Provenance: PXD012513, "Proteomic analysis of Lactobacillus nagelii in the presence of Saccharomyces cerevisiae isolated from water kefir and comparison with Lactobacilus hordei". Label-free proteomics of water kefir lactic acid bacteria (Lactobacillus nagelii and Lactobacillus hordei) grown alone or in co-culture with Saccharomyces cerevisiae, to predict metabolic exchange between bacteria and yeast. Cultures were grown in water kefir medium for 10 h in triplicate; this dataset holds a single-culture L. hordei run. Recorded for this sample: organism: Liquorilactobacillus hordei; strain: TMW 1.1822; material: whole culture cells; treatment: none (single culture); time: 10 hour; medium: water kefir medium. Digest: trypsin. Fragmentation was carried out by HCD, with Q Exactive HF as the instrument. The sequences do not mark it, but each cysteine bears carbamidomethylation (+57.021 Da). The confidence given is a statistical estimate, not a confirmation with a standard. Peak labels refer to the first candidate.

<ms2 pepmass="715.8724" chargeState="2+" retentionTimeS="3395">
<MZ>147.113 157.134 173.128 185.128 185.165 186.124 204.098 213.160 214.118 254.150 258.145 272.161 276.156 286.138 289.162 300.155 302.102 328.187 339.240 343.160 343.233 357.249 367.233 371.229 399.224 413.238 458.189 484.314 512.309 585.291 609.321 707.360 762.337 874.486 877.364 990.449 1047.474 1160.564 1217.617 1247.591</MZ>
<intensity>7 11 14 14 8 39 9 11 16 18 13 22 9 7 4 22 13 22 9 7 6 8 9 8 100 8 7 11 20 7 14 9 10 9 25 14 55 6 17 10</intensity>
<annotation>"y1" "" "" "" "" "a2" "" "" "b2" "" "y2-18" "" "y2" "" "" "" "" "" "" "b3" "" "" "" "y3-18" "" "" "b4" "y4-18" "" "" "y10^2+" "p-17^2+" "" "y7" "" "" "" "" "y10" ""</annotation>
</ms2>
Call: NVEDVKDEIIEK
P(correct): 99%
Alternatives: none
Calculated monoisotopic mass: 1429.7300 Da; Precursor error: +0.1 ppm; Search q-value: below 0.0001; Source protein: DNA methyltransferase (BSQ49_04760, A0A3S6QNV7); Position in protein: 5-16; Neutral mass: 1429.730 Da